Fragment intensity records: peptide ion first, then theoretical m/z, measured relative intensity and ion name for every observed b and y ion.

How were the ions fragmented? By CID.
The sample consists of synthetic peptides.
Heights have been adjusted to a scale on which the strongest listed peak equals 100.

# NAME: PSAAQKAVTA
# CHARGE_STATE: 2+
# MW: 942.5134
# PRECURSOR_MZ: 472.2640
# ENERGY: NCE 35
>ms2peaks
185.0921,8 (b2);
191.1026,25 (y2);
256.1292,6 (b3);
290.1711,2 (y3);
309.1845,1 (y6++);
327.1663,13 (b4);
361.2082,1 (y4);
377.2163,10 (b8++);
380.2216,3 (y8++);
423.7376,1 (y9++);
427.7402,58 (b9++);
455.2249,100 (b5);
489.3031,10 (y5);
583.3198,19 (b6);
617.3617,9 (y6);
654.3569,10 (b7);
688.3988,28 (y7);
753.4254,43 (b8);
759.4359,24 (y8);
846.4680,13 (y9);
854.4730,3 (b9)

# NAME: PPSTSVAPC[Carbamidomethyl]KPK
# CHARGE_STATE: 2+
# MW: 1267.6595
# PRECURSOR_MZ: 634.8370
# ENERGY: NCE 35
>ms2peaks
195.1128,2 (b2);
244.1656,37 (y2);
282.1448,5 (b3);
372.2605,6 (y3);
383.1925,9 (b4);
400.2284,1 (y7++);
443.7444,2 (y8++);
470.2245,9 (b5);
494.2682,4 (y9++);
513.2579,3 (b10++);
532.2912,3 (y4);
537.7842,11 (y10++);
561.7842,13 (b11++);
569.2930,25 (b6);
586.3106,88 (y11++);
629.3439,25 (y5);
640.3301,22 (b7);
700.3810,38 (y6);
737.3828,4 (b8);
799.4495,20 (y7);
886.4815,14 (y8);
897.4135,17 (b9);
987.5292,10 (y9);
1025.5084,100 (b10);
1074.5612,15 (y10);
1122.5612,3 (b11);
1171.6140,13 (y11)

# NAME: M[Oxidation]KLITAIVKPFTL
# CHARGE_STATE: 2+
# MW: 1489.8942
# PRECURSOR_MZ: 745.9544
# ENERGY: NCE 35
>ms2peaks
233.1496,3 (y2);
276.1376,7 (b2);
337.6989,4 (b6++);
380.2180,1 (y3);
389.2217,22 (b3);
394.2409,1 (b7++);
409.2627,6 (y7++);
444.7813,1 (y8++);
477.2708,34 (y4);
495.3051,2 (y9++);
502.3058,25 (b4);
507.8226,5 (b9++);
551.8472,5 (y10++);
556.3490,19 (b10++);
603.3535,13 (b5);
605.3657,44 (y5);
608.3892,17 (y11++);
629.8832,25 (b11++);
672.4367,19 (y12++);
674.3906,37 (b6);
680.4070,100 (b12++);
704.4341,40 (y6);
787.4746,26 (b7);
817.5182,24 (y7);
886.5430,42 (b8);
888.5553,25 (y8);
989.6030,51 (y9);
1014.6380,32 (b9);
1102.6870,43 (y10);
1111.6908,2 (b10);
1215.7711,14 (y11);
1258.7592,6 (b11);
1359.8069,1 (b12)

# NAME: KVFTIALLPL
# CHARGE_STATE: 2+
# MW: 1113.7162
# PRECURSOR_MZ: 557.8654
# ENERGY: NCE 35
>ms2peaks
229.1547,54 (y2);
342.2387,17 (y3);
375.2391,1 (b3);
455.3228,2 (y4);
492.3181,5 (b9++);
526.3599,10 (y5);
589.3708,13 (b5);
660.4079,3 (b6);
740.4916,1 (y7);
773.4920,23 (b7);
886.5760,100 (b8);
887.5601,48 (y8)

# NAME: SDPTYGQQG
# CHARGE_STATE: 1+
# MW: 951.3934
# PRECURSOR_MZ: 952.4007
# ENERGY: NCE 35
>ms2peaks
332.1565,2 (y3);
389.1779,6 (y4);
552.2413,15 (y5);
564.2300,10 (b5);
621.2515,2 (b6);
749.3101,44 (b7);
750.3417,100 (y7);
877.3687,61 (b8)